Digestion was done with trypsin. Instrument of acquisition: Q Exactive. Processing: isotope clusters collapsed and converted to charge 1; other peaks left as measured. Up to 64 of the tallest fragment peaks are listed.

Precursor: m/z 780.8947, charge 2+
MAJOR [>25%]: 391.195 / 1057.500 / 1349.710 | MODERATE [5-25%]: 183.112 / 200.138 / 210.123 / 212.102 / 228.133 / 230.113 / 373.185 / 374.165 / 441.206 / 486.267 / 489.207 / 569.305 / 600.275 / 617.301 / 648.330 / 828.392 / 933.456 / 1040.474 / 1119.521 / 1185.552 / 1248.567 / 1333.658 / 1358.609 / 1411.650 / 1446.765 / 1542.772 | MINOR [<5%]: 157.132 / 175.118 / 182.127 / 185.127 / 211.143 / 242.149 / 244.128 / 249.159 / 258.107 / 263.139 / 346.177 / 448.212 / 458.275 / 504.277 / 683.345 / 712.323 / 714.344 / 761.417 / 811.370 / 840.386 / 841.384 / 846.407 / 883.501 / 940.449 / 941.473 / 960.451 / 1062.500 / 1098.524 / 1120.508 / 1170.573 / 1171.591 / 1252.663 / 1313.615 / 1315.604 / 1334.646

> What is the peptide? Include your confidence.
1. QVYIPNYNKPNPN [0.99]

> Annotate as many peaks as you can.
200.138: a2, 210.123: b2-H2O, 211.143: int. IP, 212.102: y2-H2O, 228.133: b2, 230.113: y2, 263.139: int. VY, 373.185: b3-H2O, 374.165: b3-NH3, 391.195: b3, 441.206: y4, 486.267: b4-H2O, 489.207: int. PNYN, 504.277: b4, 569.305: y5, 617.301: int. PNYNK, 683.345: y6, 846.407: y7, 960.451: y8, 1040.474: y9-NH3, 1057.500: y9, 1333.658: y11

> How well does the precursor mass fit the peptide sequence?
The calculated m/z is 780.8939, so the error is +1.0 ppm.